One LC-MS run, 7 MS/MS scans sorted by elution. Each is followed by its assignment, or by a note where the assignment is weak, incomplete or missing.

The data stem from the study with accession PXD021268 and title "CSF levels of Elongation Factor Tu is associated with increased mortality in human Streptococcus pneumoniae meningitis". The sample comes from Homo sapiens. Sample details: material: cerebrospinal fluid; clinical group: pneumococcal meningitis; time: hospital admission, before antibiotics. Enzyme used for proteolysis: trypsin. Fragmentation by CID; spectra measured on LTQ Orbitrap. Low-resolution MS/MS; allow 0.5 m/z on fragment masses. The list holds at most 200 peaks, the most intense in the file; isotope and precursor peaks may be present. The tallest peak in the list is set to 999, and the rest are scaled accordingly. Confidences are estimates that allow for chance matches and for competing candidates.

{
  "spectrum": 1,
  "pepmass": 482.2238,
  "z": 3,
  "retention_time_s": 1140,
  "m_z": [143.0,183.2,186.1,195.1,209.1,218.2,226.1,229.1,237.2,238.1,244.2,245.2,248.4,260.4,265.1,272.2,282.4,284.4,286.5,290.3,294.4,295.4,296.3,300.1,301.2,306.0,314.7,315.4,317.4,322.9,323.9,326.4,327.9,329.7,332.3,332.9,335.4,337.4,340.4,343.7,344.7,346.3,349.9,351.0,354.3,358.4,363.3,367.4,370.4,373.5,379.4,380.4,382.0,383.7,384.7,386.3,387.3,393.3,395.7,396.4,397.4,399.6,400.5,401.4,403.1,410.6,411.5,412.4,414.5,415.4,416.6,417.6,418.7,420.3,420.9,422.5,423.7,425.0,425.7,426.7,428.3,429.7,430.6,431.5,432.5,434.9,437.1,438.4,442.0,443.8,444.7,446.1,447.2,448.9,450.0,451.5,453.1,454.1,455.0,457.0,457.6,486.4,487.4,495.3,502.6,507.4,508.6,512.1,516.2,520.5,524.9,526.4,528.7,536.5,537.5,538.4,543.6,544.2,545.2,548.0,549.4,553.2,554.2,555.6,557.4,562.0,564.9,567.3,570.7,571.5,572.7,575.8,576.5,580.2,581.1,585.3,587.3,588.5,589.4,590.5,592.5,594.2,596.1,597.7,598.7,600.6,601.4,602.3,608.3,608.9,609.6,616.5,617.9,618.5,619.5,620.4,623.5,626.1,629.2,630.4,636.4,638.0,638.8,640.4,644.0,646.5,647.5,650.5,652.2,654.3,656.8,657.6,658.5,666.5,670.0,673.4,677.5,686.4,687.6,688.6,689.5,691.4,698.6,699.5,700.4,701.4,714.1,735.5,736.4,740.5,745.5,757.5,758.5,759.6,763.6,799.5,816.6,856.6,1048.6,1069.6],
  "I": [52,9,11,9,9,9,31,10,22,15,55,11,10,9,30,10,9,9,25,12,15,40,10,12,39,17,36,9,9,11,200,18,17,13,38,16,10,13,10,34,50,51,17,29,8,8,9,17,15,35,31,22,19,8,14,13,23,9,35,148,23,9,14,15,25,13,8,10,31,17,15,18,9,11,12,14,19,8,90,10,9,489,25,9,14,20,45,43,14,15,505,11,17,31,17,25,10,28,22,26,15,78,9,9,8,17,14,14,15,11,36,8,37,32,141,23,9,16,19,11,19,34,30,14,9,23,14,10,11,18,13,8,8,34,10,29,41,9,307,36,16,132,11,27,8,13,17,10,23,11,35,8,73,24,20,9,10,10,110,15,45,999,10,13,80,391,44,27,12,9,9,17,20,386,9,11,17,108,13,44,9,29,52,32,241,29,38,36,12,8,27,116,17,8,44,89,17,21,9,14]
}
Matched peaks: y2 244.2; y4 429.7; y5 589.4; y6 688.6; y8++ 444.7; y9++ 524.9; y11++ 638.0; y11+++ 425.7; b5 686.4; b6 757.5; b7 856.6; b9++ 537.5; y11-H2O++ or y11-NH3++ 629.2; y4 isotope 430.6; y5 isotope 590.5; b5 isotope 687.6; y6 isotope 689.5; b6 isotope 758.5
Suggested sequence: [Carbamidomethyl]-LPEC[Carbamidomethyl]EAVC[Carbamidomethyl]GKPK
Reliability: tentative
Competing matches: LPE[Carbamidomethyl]C[Carbamidomethyl]EAVC[Carbamidomethyl]GKPK (doubtful)
Localization is not certain.
Measured neutral mass: 1443.650 Da

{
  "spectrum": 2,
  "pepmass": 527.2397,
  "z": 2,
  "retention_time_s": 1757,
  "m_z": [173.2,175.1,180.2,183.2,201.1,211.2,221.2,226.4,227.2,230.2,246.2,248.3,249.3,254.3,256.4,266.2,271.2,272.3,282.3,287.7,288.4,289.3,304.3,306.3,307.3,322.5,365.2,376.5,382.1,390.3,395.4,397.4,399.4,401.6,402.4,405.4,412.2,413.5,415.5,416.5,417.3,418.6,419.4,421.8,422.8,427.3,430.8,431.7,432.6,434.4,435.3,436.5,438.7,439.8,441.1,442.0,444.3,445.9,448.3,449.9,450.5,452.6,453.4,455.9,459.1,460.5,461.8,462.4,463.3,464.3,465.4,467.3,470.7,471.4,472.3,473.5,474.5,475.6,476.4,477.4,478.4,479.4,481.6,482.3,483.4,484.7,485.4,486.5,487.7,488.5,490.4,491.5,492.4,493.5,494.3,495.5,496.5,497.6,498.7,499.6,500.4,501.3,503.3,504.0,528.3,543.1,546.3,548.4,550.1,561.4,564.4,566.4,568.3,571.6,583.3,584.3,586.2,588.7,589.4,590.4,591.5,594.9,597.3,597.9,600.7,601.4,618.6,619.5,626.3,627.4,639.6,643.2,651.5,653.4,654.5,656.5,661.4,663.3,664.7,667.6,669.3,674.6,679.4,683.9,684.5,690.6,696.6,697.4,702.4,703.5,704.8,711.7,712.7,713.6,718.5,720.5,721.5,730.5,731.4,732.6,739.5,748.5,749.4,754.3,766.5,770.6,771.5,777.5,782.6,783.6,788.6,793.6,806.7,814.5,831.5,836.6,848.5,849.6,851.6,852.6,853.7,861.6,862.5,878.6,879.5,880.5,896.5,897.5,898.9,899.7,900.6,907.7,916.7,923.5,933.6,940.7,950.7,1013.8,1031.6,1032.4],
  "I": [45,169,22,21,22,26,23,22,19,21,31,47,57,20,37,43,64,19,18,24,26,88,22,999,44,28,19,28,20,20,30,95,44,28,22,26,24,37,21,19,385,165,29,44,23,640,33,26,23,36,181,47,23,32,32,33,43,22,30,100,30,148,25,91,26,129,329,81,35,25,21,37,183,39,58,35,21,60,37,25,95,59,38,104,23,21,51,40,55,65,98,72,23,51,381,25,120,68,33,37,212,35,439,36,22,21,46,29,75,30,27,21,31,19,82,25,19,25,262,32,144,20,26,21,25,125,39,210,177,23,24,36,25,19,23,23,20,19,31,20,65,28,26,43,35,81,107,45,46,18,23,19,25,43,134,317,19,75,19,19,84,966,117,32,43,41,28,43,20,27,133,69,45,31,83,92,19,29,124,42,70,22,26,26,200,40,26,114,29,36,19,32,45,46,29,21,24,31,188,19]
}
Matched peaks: y2 306.3; y3 435.3; y7++ 427.3; y8++ 470.7; b6 619.5; b7 748.5; b8 879.5; y2-NH3 289.3; y3-H2O 417.3; b2-H2O 183.2; b6-H2O 601.4; b7-H2O 730.5; a6 591.5; a7 720.5; y3 isotope 436.5; b7-H2O isotope 731.4; b7 isotope 749.4; b8 isotope 880.5
Suggested sequence: LSPLGEEMR and a sodium ion in place of a proton (+21.982 Da), position not fixed by the fragments
Reliability: fairly confident
Competing matches: nothing close
Source protein: Apolipoprotein A-I (APOA1, P02647)
Species: Homo sapiens
Measured neutral mass: 1052.465 Da

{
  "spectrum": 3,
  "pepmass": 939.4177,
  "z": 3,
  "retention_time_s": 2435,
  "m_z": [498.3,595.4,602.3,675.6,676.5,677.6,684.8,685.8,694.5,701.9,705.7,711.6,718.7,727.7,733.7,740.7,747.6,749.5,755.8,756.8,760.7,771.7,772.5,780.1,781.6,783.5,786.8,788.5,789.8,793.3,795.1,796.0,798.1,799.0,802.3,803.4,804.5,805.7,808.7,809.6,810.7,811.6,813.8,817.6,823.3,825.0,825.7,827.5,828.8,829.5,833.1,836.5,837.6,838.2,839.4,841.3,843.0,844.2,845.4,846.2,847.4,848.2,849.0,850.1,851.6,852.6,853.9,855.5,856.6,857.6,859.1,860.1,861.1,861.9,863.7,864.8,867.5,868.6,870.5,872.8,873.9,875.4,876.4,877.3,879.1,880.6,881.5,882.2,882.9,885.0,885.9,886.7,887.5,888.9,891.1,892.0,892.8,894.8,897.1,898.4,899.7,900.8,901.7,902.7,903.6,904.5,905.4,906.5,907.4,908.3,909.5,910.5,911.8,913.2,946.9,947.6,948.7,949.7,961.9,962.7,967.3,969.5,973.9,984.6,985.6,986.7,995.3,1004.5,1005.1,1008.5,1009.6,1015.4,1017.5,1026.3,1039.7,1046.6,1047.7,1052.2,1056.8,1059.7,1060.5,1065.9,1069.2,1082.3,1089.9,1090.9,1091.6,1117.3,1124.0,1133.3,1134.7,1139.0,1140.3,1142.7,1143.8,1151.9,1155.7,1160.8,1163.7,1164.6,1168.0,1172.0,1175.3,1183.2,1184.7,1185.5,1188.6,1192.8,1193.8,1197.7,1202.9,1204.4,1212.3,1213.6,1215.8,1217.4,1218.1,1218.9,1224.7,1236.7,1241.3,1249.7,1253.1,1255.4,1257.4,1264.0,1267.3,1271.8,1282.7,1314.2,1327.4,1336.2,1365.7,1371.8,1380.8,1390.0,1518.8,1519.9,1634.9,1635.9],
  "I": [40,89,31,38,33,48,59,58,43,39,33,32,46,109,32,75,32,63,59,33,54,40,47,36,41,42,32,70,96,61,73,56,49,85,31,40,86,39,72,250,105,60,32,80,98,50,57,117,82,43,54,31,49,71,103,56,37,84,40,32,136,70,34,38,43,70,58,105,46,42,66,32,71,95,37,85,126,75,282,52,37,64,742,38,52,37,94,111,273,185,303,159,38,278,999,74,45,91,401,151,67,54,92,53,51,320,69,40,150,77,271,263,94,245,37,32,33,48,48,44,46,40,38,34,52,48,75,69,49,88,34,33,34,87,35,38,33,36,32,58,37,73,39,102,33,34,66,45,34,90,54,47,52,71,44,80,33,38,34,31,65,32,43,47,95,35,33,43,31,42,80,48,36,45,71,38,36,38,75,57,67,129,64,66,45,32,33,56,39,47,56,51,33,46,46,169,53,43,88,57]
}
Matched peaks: -
Suggested sequence: no peptide assigned
Measured neutral mass: 2815.231 Da

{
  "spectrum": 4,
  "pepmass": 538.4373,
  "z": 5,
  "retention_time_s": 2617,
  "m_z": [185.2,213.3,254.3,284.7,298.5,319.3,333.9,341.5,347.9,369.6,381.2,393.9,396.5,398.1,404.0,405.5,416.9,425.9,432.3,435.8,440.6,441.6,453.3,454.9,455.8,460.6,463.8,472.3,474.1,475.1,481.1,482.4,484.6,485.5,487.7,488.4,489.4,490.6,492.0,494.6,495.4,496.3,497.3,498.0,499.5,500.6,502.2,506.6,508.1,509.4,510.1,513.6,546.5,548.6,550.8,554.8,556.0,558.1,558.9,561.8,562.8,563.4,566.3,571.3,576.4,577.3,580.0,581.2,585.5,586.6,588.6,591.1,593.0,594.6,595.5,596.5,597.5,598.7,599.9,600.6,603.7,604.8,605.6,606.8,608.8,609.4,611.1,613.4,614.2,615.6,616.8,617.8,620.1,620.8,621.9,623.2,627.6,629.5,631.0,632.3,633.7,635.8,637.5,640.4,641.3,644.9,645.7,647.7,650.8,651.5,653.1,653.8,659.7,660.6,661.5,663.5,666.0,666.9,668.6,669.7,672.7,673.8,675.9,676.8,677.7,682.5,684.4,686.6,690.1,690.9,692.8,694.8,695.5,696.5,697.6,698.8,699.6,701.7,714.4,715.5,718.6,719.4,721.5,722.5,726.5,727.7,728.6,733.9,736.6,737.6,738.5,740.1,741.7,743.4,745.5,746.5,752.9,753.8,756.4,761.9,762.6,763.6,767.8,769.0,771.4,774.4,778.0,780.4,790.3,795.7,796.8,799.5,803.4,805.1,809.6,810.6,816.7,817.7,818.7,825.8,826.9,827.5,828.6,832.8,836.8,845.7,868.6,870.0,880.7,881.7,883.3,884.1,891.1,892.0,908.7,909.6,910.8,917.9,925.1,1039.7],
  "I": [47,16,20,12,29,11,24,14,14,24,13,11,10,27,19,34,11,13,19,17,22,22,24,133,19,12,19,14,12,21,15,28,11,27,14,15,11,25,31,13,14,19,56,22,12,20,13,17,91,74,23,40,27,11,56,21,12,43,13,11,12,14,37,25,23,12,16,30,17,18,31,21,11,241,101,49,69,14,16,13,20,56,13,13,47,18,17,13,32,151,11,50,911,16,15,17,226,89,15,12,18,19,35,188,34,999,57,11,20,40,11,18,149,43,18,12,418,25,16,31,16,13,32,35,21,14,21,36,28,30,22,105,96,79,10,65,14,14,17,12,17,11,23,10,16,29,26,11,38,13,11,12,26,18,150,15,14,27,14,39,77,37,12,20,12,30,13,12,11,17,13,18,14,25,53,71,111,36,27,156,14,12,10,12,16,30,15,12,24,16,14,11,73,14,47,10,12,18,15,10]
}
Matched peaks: -
Suggested sequence: none found
Measured neutral mass: 2687.150 Da

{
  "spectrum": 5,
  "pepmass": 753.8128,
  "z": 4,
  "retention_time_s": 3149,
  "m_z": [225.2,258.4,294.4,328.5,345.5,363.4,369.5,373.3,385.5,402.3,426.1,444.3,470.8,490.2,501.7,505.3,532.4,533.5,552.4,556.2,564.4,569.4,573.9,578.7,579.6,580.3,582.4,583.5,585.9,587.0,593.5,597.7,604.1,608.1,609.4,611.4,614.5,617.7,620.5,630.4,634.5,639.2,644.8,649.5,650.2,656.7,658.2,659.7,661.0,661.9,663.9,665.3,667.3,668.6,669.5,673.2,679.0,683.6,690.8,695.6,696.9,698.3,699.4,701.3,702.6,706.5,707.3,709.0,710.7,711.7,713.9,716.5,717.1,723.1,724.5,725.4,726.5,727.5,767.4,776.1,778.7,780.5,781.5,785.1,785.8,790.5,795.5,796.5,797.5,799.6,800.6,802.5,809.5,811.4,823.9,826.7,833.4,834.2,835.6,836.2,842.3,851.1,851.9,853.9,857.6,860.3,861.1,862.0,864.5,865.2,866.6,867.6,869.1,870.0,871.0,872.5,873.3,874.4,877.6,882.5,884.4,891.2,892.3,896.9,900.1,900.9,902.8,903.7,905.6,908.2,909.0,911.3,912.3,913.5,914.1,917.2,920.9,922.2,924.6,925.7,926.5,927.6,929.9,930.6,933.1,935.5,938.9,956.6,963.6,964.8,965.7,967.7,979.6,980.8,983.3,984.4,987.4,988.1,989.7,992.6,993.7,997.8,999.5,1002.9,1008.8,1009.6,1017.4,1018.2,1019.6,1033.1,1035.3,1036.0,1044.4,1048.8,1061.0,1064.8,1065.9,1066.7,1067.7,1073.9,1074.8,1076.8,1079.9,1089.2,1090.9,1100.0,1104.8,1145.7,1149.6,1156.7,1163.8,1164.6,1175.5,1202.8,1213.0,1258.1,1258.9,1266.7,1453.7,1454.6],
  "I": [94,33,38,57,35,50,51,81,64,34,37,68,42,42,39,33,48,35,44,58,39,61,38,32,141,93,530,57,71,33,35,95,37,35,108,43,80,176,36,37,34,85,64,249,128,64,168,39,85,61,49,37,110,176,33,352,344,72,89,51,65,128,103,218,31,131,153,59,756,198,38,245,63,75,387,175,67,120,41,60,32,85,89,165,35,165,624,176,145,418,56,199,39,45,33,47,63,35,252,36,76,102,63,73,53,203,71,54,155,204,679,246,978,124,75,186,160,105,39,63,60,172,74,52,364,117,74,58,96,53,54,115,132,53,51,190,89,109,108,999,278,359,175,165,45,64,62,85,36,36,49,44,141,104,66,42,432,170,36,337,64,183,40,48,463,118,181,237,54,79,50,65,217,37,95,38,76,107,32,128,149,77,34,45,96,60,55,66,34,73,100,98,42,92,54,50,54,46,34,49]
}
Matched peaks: y3 363.4; y5 609.4; y6 724.5; y7 795.5; y8 866.6; y9 979.6; y10 1066.7; y11 1163.8; y11++ 582.4; y15++ 799.6; y16++ 865.2; y17++ 929.9; y18++ 987.4; y19++ 1044.4; b2 225.2; b5 569.4; b6 698.3; b15++ 869.1; b16++ 925.7; b18++ 1017.4; b19++ 1073.9; b22++ 1202.8; y6-H2O or y13-H2O++ 706.5; y6 isotope 725.4; y7 isotope 796.5; y8 isotope 867.6; y9 isotope 980.8; y10 isotope 1067.7
Suggested sequence: SHC[Carbamidomethyl]IAEVENDEMPADLPSLAADFVESK plus a potassium ion in place of a proton (+37.956 Da), site not determined
Reliability: fairly confident
Competing matches: nothing close
Source protein: Albumin (ALB, P02768)
Species: Homo sapiens
Measured neutral mass: 3011.222 Da

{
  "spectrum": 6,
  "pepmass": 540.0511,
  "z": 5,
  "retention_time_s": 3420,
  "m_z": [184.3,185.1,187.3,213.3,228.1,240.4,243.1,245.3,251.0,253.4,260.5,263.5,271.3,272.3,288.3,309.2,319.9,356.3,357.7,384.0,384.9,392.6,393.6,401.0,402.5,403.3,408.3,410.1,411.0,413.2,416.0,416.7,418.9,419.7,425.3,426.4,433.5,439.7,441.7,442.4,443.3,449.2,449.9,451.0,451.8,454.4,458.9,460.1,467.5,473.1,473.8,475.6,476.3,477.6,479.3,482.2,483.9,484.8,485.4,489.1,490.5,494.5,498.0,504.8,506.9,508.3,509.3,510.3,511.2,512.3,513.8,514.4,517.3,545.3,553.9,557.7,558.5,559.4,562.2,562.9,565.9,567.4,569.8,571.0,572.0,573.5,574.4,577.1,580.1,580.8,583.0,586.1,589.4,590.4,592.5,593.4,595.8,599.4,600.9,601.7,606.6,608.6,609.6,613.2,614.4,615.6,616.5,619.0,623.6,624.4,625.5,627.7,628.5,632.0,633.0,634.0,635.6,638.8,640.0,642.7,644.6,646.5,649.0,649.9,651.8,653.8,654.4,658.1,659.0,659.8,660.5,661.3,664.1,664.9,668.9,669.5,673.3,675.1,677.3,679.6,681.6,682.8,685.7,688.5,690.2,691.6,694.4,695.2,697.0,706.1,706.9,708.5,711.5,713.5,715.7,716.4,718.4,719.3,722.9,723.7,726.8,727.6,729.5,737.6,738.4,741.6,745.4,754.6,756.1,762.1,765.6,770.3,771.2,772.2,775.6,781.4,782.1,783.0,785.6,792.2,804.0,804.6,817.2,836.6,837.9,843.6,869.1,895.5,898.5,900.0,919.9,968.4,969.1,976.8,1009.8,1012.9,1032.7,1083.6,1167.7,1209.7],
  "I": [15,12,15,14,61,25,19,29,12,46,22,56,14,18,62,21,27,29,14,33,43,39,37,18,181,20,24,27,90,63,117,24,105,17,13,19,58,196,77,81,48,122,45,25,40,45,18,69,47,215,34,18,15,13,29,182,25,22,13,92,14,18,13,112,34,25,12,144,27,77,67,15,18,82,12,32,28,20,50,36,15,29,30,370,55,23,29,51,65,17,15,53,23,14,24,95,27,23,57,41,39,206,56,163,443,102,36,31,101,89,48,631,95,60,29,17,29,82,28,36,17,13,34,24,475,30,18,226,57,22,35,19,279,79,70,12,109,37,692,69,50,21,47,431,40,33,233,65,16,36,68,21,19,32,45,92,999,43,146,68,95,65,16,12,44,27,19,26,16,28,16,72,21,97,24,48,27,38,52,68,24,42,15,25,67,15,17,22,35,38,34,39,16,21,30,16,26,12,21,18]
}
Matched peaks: -
Suggested sequence: unknown
Measured neutral mass: 2695.219 Da

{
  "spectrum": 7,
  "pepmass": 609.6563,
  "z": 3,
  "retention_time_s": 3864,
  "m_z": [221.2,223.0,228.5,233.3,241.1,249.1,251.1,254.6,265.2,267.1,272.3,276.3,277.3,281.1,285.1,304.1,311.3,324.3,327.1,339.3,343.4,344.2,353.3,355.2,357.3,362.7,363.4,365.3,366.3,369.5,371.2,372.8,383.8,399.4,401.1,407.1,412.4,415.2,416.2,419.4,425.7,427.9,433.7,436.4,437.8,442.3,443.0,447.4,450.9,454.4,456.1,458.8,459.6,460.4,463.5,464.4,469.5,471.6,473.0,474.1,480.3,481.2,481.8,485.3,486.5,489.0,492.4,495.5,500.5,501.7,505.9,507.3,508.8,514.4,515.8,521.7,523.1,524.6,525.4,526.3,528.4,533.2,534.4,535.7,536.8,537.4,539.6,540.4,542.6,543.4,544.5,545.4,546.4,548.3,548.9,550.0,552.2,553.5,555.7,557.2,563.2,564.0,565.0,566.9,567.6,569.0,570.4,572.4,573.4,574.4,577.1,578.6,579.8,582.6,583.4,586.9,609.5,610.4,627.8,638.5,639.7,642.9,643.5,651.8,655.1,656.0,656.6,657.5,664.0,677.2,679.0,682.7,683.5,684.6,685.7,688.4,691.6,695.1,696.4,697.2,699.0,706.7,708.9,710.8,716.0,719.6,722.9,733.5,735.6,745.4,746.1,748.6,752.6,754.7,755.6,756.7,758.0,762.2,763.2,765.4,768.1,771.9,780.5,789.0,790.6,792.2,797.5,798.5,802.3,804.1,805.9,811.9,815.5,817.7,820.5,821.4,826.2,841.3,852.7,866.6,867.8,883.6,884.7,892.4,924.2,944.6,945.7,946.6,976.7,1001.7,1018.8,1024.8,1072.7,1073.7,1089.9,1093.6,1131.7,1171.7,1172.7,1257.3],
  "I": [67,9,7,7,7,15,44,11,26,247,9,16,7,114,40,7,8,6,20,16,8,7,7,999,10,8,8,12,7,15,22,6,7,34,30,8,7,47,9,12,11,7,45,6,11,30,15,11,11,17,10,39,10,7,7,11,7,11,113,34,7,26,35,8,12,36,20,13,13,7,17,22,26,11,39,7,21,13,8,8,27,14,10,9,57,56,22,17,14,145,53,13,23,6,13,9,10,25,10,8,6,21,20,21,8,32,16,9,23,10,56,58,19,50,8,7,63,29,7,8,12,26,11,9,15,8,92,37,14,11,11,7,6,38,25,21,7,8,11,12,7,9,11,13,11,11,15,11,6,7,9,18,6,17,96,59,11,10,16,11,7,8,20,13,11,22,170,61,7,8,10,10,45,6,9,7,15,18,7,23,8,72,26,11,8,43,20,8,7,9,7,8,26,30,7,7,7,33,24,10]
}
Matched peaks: y4 543.4; y5 656.6; y6 755.6; y7 883.6; y7++ 442.3; b6 797.5; b7 944.6; b7++ 473.0; b8 1072.7; b9 1171.7; y7-NH3 866.6; y4 isotope 544.5; y5 isotope 657.5; y6 isotope 756.7; b6 isotope 798.5; y7-NH3 isotope 867.8; y7 isotope 884.7; b7 isotope 945.7; b9 isotope 1172.7
Suggested sequence: [Carbamidomethyl]-DFHINLFQVLPWLK
Reliability: tentative
Competing matches: DFH[Carbamidomethyl]INLFQVLPWLK (doubtful); D[Carbamidomethyl]FHINLFQVLPWLK (doubtful)
Localization is not certain.
Measured neutral mass: 1825.947 Da